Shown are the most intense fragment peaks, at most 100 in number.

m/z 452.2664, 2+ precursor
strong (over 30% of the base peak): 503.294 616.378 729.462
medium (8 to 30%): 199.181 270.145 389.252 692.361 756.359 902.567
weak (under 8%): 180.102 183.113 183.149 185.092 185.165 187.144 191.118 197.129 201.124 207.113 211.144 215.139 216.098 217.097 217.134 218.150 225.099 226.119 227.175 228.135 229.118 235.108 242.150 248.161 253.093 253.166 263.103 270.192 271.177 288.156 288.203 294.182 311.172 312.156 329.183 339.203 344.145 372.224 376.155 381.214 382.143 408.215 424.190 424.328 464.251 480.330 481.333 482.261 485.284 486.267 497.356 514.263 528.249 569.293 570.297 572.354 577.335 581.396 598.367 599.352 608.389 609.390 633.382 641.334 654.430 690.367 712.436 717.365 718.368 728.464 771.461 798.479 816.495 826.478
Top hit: SSIINTLR
Confidence: 99%
Lower-ranked matches: -
Molecular formula: C38H70N12O13; Monoisotopic mass: 902.5185 Da; Mass error: -0.3 ppm; Matched intensity: 65%; Bond coverage: 6 of 7; Species: Saccharomyces cerevisiae
Assigned peaks: 288.203 = y2, 389.252 = y3, 503.294 = y4, 616.378 = y5, 729.462 = y6, 816.495 = y7, 288.156 = b3, 270.192 = y2-H2O, 271.177 = y2-NH3, 372.224 = y3-NH3, 485.284 = y4-H2O, 486.267 = y4-NH3, 598.367 = y5-H2O, 599.352 = y5-NH3, 712.436 = y6-NH3, 798.479 = y7-H2O, 270.145 = b3-H2O, 183.113 = SI-H2O internal, 187.144 = TL-CO internal, 197.129 = TL-H2O internal, 199.181 = II-CO internal, 201.124 = SI internal, 215.139 = TL internal, 216.098 = NT internal, 227.175 = II internal, 228.135 = IN internal, 311.172 = INT-H2O internal, 329.183 = INT internal

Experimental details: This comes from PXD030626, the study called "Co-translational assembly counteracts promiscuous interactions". Sample organism: Saccharomyces cerevisiae. Digestion of the proteins employed trypsin. Tandem mass spectra were obtained on Orbitrap Fusion Lumos. Where isotope peaks gave a fragment's charge, it was converted to its singly charged m/z.